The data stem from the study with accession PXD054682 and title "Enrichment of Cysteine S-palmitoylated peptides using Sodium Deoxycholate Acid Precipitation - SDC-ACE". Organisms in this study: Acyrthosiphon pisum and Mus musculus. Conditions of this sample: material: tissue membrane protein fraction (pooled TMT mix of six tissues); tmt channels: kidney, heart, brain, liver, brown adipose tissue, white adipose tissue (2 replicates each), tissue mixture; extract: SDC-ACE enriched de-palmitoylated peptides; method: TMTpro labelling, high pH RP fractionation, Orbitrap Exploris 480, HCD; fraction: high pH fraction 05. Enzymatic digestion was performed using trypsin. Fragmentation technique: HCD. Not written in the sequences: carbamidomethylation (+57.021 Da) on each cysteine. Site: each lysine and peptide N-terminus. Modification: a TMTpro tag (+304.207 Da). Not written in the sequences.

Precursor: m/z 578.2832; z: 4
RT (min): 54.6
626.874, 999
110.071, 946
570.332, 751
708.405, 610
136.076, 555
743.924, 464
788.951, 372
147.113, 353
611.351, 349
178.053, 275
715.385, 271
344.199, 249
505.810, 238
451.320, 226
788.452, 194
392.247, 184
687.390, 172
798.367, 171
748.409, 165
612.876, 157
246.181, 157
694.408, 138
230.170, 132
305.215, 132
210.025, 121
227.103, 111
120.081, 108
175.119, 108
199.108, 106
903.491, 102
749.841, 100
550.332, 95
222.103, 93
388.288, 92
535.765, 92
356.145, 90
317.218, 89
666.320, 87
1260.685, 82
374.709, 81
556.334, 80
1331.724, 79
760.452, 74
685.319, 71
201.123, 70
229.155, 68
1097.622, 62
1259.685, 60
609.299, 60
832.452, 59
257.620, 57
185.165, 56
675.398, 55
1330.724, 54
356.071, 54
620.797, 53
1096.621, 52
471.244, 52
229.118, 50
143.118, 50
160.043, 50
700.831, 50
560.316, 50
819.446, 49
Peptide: SWHPEEFNCAHCK [firm]
Mods: only the fixed ones
Calculated mass: 2309.0967 Da
Mass error: +3.0 ppm
Share of listed intensity explained: 32%
Bond coverage: 11 of 12
Organism: Mus musculus
Order not shown by the fragments: W2-H3
Explained peaks:
626.874, 999 = unknown
110.071, 946 = imm. H
570.332, 751 = unknown
708.405, 610 = unknown
136.076, 555 = unknown
743.924, 464 = unknown
788.951, 372 = unknown
147.113, 353 = unknown
611.351, 349 = y2
178.053, 275 = unknown
715.385, 271 = b3
344.199, 249 = unknown
505.810, 238 = unknown
451.320, 226 = y1
788.452, 194 = unknown
392.247, 184 = b1
687.390, 172 = a3
798.367, 171 = y10^2+
748.409, 165 = y3
612.876, 157 = unknown
246.181, 157 = unknown
694.408, 138 = unknown
230.170, 132 = unknown
305.215, 132 = cleaved tag
210.025, 121 = unknown
227.103, 111 = unknown
120.081, 108 = imm. F
175.119, 108 = unknown
199.108, 106 = unknown
903.491, 102 = unknown
749.841, 100 = y9^2+
550.332, 95 = a2
222.103, 93 = unknown
388.288, 92 = unknown
535.765, 92 = b6^2+
356.145, 90 = int PEE
317.218, 89 = unknown
666.320, 87 = b8^2+
1260.685, 82 = unknown
374.709, 81 = y3^2+
556.334, 80 = unknown
1331.724, 79 = unknown
760.452, 74 = unknown
685.319, 71 = y8^2+
201.123, 70 = unknown
229.155, 68 = unknown
1097.622, 62 = unknown
1259.685, 60 = unknown
609.299, 60 = b7^2+
832.452, 59 = unknown
257.620, 57 = unknown
185.165, 56 = unknown
675.398, 55 = unknown
1330.724, 54 = unknown
356.071, 54 = unknown
620.797, 53 = y7^2+
1096.621, 52 = unknown
471.244, 52 = b5^2+
229.118, 50 = unknown
143.118, 50 = unknown
160.043, 50 = unknown
700.831, 50 = unknown
560.316, 50 = b2-H2O
819.446, 49 = y4